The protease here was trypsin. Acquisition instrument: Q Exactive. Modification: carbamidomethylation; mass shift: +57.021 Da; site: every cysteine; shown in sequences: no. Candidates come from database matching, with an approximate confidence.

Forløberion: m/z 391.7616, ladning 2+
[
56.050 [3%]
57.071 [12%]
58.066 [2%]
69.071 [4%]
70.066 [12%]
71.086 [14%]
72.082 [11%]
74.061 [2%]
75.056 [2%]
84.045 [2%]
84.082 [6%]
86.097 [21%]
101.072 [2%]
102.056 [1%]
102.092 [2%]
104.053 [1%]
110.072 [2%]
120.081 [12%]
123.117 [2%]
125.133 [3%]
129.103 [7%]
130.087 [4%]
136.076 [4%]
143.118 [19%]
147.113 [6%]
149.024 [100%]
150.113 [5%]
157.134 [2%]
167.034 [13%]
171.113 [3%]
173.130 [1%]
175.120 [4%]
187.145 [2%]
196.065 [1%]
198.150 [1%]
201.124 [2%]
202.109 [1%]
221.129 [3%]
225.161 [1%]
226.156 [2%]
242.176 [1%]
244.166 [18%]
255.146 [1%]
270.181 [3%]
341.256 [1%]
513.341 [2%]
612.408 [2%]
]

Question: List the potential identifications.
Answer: GIVGLVPK
Confidence in the match: fairly confident

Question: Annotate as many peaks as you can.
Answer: y1 (147.11) | y2 (244.17) | y5 (513.34) | y6 (612.41) | b2 (171.11) | b3 (270.18) | y1-H2O (129.10) | y1-NH3 (130.09) | y2-H2O (226.16) | a2 (143.12) | P immonium (70.07) | V immonium (72.08) | K-NH3 immonium (84.08) | L/I immonium (86.10)

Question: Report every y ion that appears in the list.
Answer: y1, y2, y5 and y6.

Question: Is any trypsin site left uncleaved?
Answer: The peptide contains none.

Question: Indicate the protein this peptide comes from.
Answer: Cytoplasmic protein (nck2a, A0A8M9Q4I8), residues 261 to 268.